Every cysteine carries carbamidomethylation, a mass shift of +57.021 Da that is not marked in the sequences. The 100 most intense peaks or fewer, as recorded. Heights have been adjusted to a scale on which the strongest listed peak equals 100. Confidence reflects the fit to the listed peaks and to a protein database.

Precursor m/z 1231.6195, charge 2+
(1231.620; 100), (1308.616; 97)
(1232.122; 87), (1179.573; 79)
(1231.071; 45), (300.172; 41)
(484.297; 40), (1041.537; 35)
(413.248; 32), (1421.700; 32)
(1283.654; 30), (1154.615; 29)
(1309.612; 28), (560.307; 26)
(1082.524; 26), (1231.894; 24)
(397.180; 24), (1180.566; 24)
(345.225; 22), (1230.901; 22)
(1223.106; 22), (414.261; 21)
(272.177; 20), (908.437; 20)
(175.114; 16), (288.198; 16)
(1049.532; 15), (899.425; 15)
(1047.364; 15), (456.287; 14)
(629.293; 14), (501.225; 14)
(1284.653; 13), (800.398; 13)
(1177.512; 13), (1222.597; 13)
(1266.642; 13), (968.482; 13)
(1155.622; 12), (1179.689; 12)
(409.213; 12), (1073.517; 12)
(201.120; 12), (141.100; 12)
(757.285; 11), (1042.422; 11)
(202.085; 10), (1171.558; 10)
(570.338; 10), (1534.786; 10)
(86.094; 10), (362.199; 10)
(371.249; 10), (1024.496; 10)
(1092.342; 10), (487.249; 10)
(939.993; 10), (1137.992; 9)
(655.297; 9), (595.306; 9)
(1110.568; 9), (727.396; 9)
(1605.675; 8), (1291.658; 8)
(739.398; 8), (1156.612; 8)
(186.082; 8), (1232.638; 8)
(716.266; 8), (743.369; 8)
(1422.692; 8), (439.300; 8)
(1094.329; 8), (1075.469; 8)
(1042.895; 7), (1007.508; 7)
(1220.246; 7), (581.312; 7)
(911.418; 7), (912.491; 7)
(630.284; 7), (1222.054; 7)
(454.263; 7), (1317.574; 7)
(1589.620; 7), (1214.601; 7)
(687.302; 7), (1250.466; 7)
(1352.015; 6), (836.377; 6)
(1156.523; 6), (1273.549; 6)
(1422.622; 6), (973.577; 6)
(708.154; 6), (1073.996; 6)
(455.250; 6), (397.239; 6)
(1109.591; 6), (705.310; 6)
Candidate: LWLANSDQLIEPNANSTYSGLR (0.99)
Calculated monoisotopic mass: 2461.2238 Da
Precursor mass error: +0.3 ppm
Intensity explained: 57%
Peaks accounted for: imm(L/I) at 86.094, a2 at 272.177, y2 at 288.198, b2 at 300.172, y3 at 345.225, internal-PNAN at 397.180, b3 at 413.248, b4 at 484.297, b5-NH3 at 581.312, b7 at 800.398, b8-NH3 at 911.418, y9 at 968.482, b9-NH3 at 1024.496, b9 at 1041.537, y20-NH3^2+ at 1073.517, y10 at 1082.524, b10 at 1154.615, b10 iso1 at 1155.622, y11 at 1179.573, y11 iso1 at 1180.566, p-H2O^2+ at 1222.597, p-NH3^2+ at 1223.106, p^2+ at 1231.620, p^2+ iso1 at 1232.122, b11-NH3 at 1266.642, b11 at 1283.654, b11 iso1 at 1284.653, y12 at 1308.616, y12 iso1 at 1309.612, y13 at 1421.700, y13 iso1 at 1422.692, y14 at 1534.786

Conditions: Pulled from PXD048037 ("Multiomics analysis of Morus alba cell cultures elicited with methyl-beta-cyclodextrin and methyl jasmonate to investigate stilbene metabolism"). Derived from Morus alba. Experimental condition: material: suspension culture cells; extract: total protein, phenol extraction, tryptic digest. Proteolysis: trypsin. For these measurements the instrument was 6550 iFunnel Q-TOF LC/MS and fragmentation was done by CID.